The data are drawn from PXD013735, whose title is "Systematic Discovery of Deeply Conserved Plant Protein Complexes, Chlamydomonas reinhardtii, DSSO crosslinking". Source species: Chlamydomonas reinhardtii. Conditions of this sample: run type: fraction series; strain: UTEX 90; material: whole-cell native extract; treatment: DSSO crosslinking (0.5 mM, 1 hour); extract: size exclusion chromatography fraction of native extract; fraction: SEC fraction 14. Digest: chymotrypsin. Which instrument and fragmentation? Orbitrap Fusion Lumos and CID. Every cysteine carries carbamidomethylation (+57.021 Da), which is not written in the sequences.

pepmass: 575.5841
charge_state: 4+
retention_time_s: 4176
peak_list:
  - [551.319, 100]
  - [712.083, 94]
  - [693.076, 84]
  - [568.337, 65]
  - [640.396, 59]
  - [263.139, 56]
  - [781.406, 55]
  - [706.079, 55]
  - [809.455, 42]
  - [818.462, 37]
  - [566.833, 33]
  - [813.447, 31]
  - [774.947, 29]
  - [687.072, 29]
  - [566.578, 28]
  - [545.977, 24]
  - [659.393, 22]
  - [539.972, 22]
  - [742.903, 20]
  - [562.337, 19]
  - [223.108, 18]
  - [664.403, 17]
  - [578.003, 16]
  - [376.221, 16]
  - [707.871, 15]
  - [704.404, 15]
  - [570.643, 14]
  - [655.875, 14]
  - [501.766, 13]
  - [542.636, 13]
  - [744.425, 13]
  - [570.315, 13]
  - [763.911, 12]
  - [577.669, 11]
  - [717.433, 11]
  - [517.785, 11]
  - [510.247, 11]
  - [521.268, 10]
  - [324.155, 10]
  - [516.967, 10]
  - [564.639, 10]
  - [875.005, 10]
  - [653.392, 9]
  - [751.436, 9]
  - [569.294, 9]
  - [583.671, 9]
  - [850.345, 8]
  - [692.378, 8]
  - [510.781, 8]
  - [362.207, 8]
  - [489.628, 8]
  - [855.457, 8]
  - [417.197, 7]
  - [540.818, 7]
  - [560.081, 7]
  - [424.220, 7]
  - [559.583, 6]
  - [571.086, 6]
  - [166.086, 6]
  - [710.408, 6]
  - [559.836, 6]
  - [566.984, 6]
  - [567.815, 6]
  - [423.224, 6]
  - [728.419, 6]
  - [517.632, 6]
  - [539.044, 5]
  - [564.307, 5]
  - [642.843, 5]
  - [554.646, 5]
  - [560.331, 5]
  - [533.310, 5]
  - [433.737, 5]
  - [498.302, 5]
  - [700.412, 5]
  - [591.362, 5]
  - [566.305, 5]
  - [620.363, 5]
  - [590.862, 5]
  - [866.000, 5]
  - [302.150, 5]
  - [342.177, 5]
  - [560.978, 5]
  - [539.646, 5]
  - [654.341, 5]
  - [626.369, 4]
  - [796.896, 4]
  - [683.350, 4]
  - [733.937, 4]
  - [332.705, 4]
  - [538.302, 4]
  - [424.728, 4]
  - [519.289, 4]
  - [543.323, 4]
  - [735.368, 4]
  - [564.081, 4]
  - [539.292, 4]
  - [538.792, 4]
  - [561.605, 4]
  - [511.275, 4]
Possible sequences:
1. VASLVADRRVIVPGDSLKVTGF (high, 99%)
Mods: none
Monoisotopic mass: 2298.3060 Da
Precursor error: +0.6 ppm
Share of listed intensity explained: 45%
Measured neutral mass: 2298.307 Da
Residues the ladder does not order: V1-A2, S3-I11, P13-G14
Annotation:
- y1, 166.09
- y2, 223.11
- y3, 324.16
- y4, 423.22
- y5, 551.32
- y6, 664.40
- y6^2, 332.71
- y7, 751.44
- y7^2, 376.22
- y8^2, 433.74
- y20^3, 710.41
- b11^2, 590.86
- b12^2, 640.40
- b14^2, 717.43
- b15^2, 774.95
- b15^3, 516.97
- b16^2, 818.46
- b16^3, 545.98
- b17^2, 875.01
- b17^3, 583.67
- b18^3, 626.37
- b19^3, 659.39
- b20^3, 693.08
- b21^3, 712.08
- y5-H2O, 533.31
- y8-H2O^2, 424.73
- y10-H2O^2, 501.77
- b16-H2O^2, 809.46
- b17-H2O^2, 866.00
- precursor-H2O^4, 571.09
- b11^2 M+1, 591.36